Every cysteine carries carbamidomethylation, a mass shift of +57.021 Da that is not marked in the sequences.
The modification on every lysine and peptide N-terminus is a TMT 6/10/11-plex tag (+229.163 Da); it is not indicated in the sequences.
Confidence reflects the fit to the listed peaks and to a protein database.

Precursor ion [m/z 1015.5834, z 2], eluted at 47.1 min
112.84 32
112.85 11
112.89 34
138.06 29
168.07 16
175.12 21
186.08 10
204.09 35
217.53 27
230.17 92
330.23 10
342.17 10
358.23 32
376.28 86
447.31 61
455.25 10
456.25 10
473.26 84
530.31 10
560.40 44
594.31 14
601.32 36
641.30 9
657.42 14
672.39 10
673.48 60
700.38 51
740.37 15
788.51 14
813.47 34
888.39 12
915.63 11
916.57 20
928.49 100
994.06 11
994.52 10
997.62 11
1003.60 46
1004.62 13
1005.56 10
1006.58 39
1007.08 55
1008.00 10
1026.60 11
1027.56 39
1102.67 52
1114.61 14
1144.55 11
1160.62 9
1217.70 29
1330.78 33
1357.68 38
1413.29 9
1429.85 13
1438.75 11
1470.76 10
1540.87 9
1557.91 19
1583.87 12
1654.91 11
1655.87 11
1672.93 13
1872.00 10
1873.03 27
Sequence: QDQVLDVSGADILAK
Posterior probability: 99%
Mods: only the fixed ones | Elemental formula: C83[13C]8H154N20[15N]2O29 | Error: +3.0 ppm | Explained intensity: 69% | Cleavages seen: 13 of 14 | Protein's organism: Rattus norvegicus | Precursor neutral mass: 2029.152 Da
Fragment annotation: 230.17: whole tag, 330.23: a1, 358.23: b1, 376.28: y1, 447.31: y2, 473.26: b2, 560.40: y3, 601.32: b3, 672.39: a4, 673.48: y4, 700.38: b4, 788.51: y5, 813.47: b5, 916.57: y7, 928.49: b6, 1003.60: y8, 1006.58: precursor-H2O++, 1007.08: precursor-NH3++, 1027.56: b7, 1102.67: y9, 1114.61: b8, 1217.70: y10, 1330.78: y11, 1357.68: b11, 1429.85: y12, 1470.76: b12, 1540.87: y13-NH3, 1557.91: y13, 1583.87: b13, 1672.93: y14

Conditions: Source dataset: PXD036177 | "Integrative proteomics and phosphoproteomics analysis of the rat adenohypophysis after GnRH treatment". Source species: Rattus norvegicus. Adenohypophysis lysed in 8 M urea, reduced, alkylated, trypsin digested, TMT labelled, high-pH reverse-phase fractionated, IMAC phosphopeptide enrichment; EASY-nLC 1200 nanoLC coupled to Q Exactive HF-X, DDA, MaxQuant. Experimental condition: material: adenohypophysis; multiplexed conditions: negative control and GnRH (gonadorelin) treated. The digesting enzyme was trypsin. The fragmentation method was HCD.